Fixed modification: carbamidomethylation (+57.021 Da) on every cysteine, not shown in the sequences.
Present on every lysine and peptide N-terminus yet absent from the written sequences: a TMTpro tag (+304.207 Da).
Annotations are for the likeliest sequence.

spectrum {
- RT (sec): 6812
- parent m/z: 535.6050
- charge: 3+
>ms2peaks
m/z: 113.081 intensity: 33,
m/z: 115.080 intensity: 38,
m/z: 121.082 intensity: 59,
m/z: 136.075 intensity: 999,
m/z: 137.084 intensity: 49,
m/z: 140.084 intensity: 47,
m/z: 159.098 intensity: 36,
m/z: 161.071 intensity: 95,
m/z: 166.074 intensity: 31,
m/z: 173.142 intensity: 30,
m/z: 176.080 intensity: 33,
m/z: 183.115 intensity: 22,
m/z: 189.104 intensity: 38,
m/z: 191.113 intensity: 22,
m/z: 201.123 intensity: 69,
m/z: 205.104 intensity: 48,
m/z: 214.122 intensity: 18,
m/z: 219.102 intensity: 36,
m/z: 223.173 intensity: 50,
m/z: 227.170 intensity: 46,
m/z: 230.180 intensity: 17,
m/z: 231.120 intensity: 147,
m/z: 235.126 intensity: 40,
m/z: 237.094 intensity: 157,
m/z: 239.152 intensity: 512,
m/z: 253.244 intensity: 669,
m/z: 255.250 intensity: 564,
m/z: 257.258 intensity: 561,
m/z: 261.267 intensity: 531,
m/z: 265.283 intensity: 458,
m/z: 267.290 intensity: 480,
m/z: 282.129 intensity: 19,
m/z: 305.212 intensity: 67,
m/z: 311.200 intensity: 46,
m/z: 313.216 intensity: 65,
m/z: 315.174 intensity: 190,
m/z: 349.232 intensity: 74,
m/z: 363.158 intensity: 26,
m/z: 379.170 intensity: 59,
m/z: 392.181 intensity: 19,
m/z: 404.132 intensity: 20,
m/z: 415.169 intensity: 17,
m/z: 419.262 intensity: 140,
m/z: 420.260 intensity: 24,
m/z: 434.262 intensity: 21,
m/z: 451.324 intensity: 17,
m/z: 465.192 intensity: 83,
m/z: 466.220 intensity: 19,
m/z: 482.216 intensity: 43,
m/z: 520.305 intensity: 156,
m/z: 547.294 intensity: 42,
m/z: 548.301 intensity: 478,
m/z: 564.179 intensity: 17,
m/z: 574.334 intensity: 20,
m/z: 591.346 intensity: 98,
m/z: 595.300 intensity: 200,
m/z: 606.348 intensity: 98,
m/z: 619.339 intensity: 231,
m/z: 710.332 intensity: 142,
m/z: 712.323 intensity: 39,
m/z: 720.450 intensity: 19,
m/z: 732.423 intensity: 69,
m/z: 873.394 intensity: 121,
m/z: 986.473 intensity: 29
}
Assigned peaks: y3 482.216, y4 595.300, y5 710.332, y6 873.394, y7 986.473, b1 419.262, b2 548.301, b3 619.339, b4 732.423, y3-NH3 465.192, a2 520.305, a3 591.346, internal LYD 392.181, imm. Y 136.075
First choice: NEALYDICFR (99%)
Mods: only the fixed ones; Elemental formula: C65[13C]7H110N16[15N]2O21S; Share of listed intensity explained: 32%; Bonds covered: 7 of 9; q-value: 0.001; Neutral mass: 1603.793 Da; Cleavage: one end was not made by the enzyme; Order not shown by the fragments: C8-R10

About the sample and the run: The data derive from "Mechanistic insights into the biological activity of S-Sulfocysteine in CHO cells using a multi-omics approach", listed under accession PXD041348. The sample was sourced from Cricetulus griseus. Conditions of this sample: run type: fraction series; strain: CHO-K1 GS; material: cells; extract: tryptic peptides, high pH reversed-phase fraction; fraction: fraction 2. enzyme=trypsin. Which instrument? timsTOF Pro.